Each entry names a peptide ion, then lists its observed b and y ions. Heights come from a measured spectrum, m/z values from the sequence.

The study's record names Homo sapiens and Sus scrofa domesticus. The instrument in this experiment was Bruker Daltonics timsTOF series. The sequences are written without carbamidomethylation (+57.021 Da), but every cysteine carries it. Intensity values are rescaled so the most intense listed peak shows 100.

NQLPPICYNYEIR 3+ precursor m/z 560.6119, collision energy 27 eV
356.193, 33 (b(3)) | 417.246, 80 (y(3)) | 453.246, 41 (b(4)) | 550.298, 15 (b(5)) |
580.309, 54 (y(4)) | 662.821, 100 (y(10)++) | 694.352, 38 (y(5)) | 823.413, 37 (b(7)) |
857.415, 34 (y(6)) | 1017.446, 16 (y(7))

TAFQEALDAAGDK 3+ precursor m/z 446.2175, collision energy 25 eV
262.140, 60 (y(2)) | 319.161, 79 (y(3)) | 345.177, 57 (y(7)++) | 390.198, 55 (y(4)) |
448.219, 87 (b(4)) | 461.235, 64 (y(5)) | 576.262, 91 (y(6)) | 577.262, 100 (b(5)) |
648.299, 58 (b(6)) | 689.346, 84 (y(7)) | 760.384, 6 (y(8)) | 761.383, 28 (b(7)) |
876.410, 21 (b(8)) | 889.426, 21 (y(9)) | 1017.485, 13 (y(10))

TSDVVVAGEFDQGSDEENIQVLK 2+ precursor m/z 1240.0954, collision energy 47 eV
304.114, 57 (b(3)) | 359.265, 86 (y(3)) | 403.182, 56 (b(4)) | 487.324, 84 (y(4)) |
502.251, 63 (b(5)) | 600.408, 65 (y(5)) | 601.319, 80 (b(6)) | 672.356, 100 (b(7)) |
714.451, 28 (y(6)) | 729.378, 66 (b(8)) | 858.420, 46 (b(9)) | 972.536, 51 (y(8)) |
1005.489, 70 (b(10)) | 1120.516, 53 (b(11)) | 1231.616, 25 (y(11)) | 1248.574, 11 (b(12)) |
1474.702, 77 (y(13))

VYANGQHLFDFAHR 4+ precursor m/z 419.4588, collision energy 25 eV
312.178, 50 (y(2)) | 323.159, 100 (y(5)++) | 383.215, 44 (y(3)) | 505.241, 36 (b(5)) |
521.765, 56 (y(8)++) | 530.283, 62 (y(4)) | 614.305, 50 (y(10)++) | 645.310, 26 (y(5)) |
671.326, 53 (y(11)++) | 706.845, 58 (y(12)++) | 792.379, 7 (y(6)) | 905.463, 70 (y(7)) |
1042.522, 33 (y(8))

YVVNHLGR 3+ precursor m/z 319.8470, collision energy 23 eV
232.140, 25 (y(2)) | 241.645, 34 (y(4)++) | 263.139, 26 (b(2)) | 298.667, 49 (y(5)++) |
345.224, 55 (y(3)) | 348.201, 36 (y(6)++) | 397.735, 35 (y(7)++) | 476.250, 37 (b(4)) |
482.283, 100 (y(4)) | 596.326, 71 (y(5)) | 695.395, 28 (y(6))

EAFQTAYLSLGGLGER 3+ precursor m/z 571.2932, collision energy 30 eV
351.201, 38 (y(7)++) | 361.183, 21 (y(3)) | 474.267, 16 (y(4)) | 531.289, 31 (y(5)) |
577.262, 18 (b(5)) | 588.310, 100 (y(6)) | 648.299, 21 (b(6)) | 701.394, 24 (y(7)) |
788.426, 36 (y(8)) | 811.362, 22 (b(7)) | 901.510, 16 (y(9)) | 924.446, 13 (b(8)) |
1011.478, 17 (b(9)) | 1064.573, 3 (y(10)) | 1135.611, 22 (y(11)) | 1236.658, 10 (y(12))

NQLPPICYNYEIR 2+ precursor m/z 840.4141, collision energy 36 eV
243.109, 27 (b(2)) | 356.193, 100 (b(3)) | 417.246, 3 (y(3)) | 453.246, 15 (b(4)) |
663.382, 16 (b(6)) | 857.415, 14 (y(6)) | 1017.446, 20 (y(7)) | 1227.583, 7 (y(9)) |
1324.635, 6 (y(10)) | 1437.719, 23 (y(11))

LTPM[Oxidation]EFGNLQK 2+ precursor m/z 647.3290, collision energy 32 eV
275.171, 75 (y(2)) | 502.298, 100 (y(4)) | 559.320, 86 (y(5)) | 706.388, 51 (y(6)) |
835.431, 62 (y(7)) | 906.403, 82 (b(8)) | 982.466, 41 (y(8)) | 1019.487, 54 (b(9)) |
1079.519, 54 (y(9))

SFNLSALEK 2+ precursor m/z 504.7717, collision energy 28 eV
349.151, 37 (b(3)) | 389.239, 67 (y(3)) | 460.277, 76 (y(4)) | 547.309, 49 (y(5)) |
660.393, 40 (y(6)) | 774.436, 100 (y(7))

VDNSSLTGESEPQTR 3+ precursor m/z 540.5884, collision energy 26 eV
276.167, 59 (y(2)) | 404.225, 62 (y(3)) | 501.278, 100 (y(4)) | 602.794, 73 (y(11)++) |
616.294, 55 (b(6)) | 630.321, 69 (y(5)) | 717.341, 23 (b(7)) | 717.353, 54 (y(6)) |
774.363, 53 (b(8)) | 846.395, 42 (y(7)) | 903.405, 53 (b(9)) | 903.417, 55 (y(8))

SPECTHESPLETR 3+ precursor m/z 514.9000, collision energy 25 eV
276.167, 39 (y(2)) | 308.177, 74 (y(5)++) | 314.135, 30 (b(3)) | 356.640, 30 (b(6)++) |
405.209, 14 (y(3)) | 421.161, 43 (b(7)++) | 464.677, 40 (b(8)++) | 484.743, 38 (y(8)++) |
513.203, 49 (b(9)++) | 518.293, 48 (y(4)) | 575.213, 53 (b(5)) | 615.283, 57 (y(10)++) |
615.346, 100 (y(5)) | 634.267, 14 (b(11)++) | 679.804, 67 (y(11)++) | 684.790, 47 (b(12)++) |
702.378, 47 (y(6)) | 712.272, 33 (b(6)) | 728.330, 52 (y(12)++) | 831.421, 26 (y(7)) |
841.315, 12 (b(7)) | 968.480, 15 (y(8))

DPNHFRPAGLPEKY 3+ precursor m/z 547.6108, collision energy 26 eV
310.176, 94 (y(2)) | 384.183, 7 (b(6)++) | 464.189, 42 (b(4)) | 496.738, 100 (b(9)++) |
536.271, 30 (y(4)) | 553.281, 75 (b(10)++) | 601.807, 75 (b(11)++) | 657.851, 82 (y(11)++) |
666.328, 80 (b(12)++) | 714.873, 66 (y(12)++) | 730.376, 36 (b(13)++) | 763.399, 48 (y(13)++) |
767.358, 44 (b(6)) | 874.467, 49 (y(8)) | 992.470, 38 (b(9))